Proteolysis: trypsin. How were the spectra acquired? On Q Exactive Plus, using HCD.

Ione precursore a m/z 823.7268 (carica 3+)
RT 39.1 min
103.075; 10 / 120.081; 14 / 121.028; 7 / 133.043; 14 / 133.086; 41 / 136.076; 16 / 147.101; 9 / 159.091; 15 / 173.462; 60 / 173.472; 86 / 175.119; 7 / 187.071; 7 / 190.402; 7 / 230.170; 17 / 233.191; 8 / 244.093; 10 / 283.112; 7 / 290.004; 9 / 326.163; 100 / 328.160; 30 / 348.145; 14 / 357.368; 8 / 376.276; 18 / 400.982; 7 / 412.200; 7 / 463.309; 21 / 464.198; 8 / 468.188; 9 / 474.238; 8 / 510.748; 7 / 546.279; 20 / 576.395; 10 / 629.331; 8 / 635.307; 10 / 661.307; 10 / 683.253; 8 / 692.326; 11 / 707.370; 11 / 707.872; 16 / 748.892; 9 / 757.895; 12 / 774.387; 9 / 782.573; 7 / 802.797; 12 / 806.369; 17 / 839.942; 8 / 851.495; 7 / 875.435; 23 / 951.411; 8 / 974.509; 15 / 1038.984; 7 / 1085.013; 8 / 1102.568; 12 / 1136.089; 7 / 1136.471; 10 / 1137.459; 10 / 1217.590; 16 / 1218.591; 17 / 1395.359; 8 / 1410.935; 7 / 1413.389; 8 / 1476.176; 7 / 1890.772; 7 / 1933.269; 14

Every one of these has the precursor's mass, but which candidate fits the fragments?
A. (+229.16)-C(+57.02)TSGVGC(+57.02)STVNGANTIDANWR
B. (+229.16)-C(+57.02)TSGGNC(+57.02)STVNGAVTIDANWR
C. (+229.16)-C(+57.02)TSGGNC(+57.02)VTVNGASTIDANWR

B. b and y ions matched: 7 for A, 10 for B and 8 for C.

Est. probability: 90%
Ions assigned: imm(C(cam)) (133.043), imm(W) (159.091), y1 (175.119), tag ion (230.170), y4 (546.279), b4 (635.307), y5 (661.307), b5 (692.326), y6 (774.387), b6 (806.369), y7 (875.435), y8 (974.509), y10 (1102.568), b9-H2O (1136.471), b9-NH3 (1137.459)